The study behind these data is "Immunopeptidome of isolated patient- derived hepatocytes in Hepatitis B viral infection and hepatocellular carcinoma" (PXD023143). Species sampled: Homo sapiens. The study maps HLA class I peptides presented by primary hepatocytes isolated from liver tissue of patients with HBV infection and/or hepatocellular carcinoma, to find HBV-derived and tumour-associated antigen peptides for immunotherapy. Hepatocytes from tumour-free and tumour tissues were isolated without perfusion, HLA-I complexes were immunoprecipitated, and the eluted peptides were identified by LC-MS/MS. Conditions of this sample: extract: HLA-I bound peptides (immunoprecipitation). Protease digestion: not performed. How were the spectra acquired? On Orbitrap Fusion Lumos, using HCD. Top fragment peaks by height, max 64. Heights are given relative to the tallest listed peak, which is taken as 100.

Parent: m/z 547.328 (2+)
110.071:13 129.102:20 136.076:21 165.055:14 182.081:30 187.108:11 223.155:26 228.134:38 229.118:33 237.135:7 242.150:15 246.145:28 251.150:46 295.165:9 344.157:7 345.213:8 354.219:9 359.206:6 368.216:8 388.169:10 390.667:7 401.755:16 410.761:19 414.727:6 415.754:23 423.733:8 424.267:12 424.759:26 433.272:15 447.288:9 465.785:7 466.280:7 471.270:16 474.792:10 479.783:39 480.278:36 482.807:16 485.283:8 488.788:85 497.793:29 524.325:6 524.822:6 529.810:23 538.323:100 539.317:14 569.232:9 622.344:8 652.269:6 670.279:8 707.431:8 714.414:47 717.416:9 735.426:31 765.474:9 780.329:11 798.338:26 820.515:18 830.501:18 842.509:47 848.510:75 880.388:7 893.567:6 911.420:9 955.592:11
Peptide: EAKRHLLQV, very high
Modified residues: none; Formula: C48H84N16O13; Calculated monoisotopic mass: 1092.6404 Da; Intensity explained: 58%; Cleavages seen: 8 of 8; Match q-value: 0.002; Organism: Homo sapiens; Neutral mass: 1092.641 Da
Matched peaks: y2 = 246.145, y6 = 765.474, y7 = 893.567, y7^2 = 447.288, y8^2 = 482.807, b4 = 485.283, b5 = 622.344, b6 = 735.426, b6^2 = 368.216, b7 = 848.510, b7^2 = 424.759, b8^2 = 488.788, y2-H2O = 228.134, y2-NH3 = 229.118, b6-H2O = 717.416, b7-H2O = 830.501, b7-H2O^2 = 415.754, b8-H2O^2 = 479.783, b8-NH3^2 = 480.278, a6 = 707.431, a7 = 820.515, precursor-H2O^2 = 538.323, internal HL-CO = 223.155, internal LQ = 242.150, internal HL = 251.150, immonium H = 110.071